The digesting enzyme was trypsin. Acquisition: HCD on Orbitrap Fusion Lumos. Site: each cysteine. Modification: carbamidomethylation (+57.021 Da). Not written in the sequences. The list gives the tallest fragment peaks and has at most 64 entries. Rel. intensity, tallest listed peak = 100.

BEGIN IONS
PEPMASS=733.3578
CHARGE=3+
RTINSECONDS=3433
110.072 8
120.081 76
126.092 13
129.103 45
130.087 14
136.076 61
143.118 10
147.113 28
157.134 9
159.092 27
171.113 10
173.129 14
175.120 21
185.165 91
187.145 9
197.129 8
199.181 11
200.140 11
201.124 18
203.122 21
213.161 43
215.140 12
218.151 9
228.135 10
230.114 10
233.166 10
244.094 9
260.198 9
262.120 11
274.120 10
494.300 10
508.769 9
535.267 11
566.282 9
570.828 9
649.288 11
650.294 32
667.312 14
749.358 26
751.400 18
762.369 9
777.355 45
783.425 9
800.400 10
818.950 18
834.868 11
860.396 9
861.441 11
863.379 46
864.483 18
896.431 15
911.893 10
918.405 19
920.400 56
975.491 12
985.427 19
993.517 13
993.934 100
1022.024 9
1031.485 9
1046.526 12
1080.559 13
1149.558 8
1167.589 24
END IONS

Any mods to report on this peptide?
No.

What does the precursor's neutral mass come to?
2197.052 Da, which is the difference m/z − 1.00728 multiplied by 3.

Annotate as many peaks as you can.
147.113 is y1 +K; 260.198 is y2 +I; 494.300 is y4 +YA; 751.400 is y6 +EQ; 864.483 is y7 +L; 993.517 is y8 +E; 1080.559 is y9 +S; 1167.589 is y10 +S; 918.405 is b8; 1031.485 is b9 +I; 129.103 is y1-H2O; 130.087 is y1-NH3; 136.076 is immonium Y; 159.092 is immonium W

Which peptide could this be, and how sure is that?
* WKDTDNTGISSELEQYAIK - confident

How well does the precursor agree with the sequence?
Calculation gives m/z 733.3586, hence an error of -1.1 ppm.